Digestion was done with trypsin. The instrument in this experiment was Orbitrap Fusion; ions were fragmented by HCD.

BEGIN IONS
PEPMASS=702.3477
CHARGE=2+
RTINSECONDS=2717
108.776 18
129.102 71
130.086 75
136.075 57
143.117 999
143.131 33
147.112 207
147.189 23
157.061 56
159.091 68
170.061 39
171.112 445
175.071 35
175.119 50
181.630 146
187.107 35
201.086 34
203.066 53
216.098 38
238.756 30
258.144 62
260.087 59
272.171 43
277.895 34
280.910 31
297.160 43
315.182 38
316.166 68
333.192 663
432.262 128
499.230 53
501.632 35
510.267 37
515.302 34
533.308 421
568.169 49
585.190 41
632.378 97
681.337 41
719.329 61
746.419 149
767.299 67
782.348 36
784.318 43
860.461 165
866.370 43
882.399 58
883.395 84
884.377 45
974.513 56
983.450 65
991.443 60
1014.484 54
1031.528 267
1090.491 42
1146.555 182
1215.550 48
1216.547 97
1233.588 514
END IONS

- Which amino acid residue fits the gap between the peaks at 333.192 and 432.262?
  Observed 99.070, residue mass 99.068, matched to valine (V).

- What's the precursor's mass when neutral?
  The m/z less the proton mass (1.00728), all multiplied by 2, is 1402.681 Da.

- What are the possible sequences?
  1. AVSDGNNNVTVWK	99%

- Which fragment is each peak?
  a_2 = 143.117 | y_2 = 333.192 | y_11 = 1233.588 | b_2 = 171.112 | y_4 = 533.308 | y_9 = 1031.528 | y_1 = 147.112 | y_10 = 1146.555 | y_7 = 860.461 | y_6 = 746.419 | y_3 = 432.262 | y_5 = 632.378 | y_11-NH3 = 1216.547 | y_1-NH3 = 130.086 | y_1-H2O = 129.102 | y_2-NH3 = 316.166 | immonium W = 159.091 | b_3 = 258.144 | int(SDG) = 260.087 | y_8 = 974.513 | int(SD) = 203.066 | y_2-H2O = 315.182 | int(VS) = 187.107 | int(SD-CO) = 175.071 | y_4-H2O = 515.302

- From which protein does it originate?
  Protein transport protein SEC13 homolog A (SEC13A, Q9SRI1), residues 275 to 287; the same sequence is also encoded elsewhere (other genes: 1).

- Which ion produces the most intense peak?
  Identity of m/z 143.117: a_2 - the first 2 residues (AV), charge 1+, minus CO.

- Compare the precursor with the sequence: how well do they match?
  The calculated m/z equals 702.3493; accordingly, the error equals -2.3 ppm.

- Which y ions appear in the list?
  y1, y2, y3, y4, y5, y6, y7, y8, y9, y10 and y11.